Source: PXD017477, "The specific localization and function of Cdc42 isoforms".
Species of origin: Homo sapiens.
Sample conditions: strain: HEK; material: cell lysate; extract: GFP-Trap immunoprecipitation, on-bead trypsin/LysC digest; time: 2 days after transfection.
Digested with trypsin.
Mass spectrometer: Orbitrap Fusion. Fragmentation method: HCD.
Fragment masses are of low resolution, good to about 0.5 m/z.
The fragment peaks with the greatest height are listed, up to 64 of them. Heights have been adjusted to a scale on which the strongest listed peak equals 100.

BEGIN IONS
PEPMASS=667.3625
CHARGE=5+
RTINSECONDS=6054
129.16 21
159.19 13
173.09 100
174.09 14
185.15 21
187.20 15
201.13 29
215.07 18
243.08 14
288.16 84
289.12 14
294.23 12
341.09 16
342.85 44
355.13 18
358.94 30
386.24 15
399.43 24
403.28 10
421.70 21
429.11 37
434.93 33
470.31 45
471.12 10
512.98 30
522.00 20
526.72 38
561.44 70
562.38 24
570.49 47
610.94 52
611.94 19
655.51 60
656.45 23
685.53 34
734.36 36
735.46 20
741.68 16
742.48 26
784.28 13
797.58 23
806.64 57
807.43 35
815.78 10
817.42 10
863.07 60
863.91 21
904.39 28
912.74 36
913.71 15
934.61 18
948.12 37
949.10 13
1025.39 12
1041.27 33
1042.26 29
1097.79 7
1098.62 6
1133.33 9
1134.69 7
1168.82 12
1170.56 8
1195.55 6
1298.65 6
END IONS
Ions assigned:
y2 +LR: 288.16
y3 +D: 403.28
y6 +TDD: 734.36
y8 +GI: 904.39
y10 +EH: 1170.56
y11 +K: 1298.65
y12++ +A: 685.53
y14++ +EL: 806.64
y16++ +VI: 912.74
y17++ +A: 948.12
y19++ +SV: 1041.27
y20++ +L: 1097.79
y21++ +A: 1133.33
y22++ +A: 1168.82
y23+++ +L: 817.42
b2 +SL: 201.13
b12++: 570.49
y3-NH3: 386.24
a2: 173.09
y24+++ or y15++: 863.07
y6 iso1: 735.46
Interpretation: SLPPPSPAHLAALSVAVIELAKEHGITDDDLR - 99%
Elemental formula: C148H242N40O47
Calculated mass: 3331.7776 Da
Precursor mass error: -0.4 ppm
Matched intensity: 40%
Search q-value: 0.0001
Organism: Homo sapiens
Precursor neutral mass: 3331.776 Da
Stretches of unproven order: S1-L2, P3-H9, S14-V15, V17-I18, E19-L20, E23-H24, G25-I26, T27-D29, L31-R32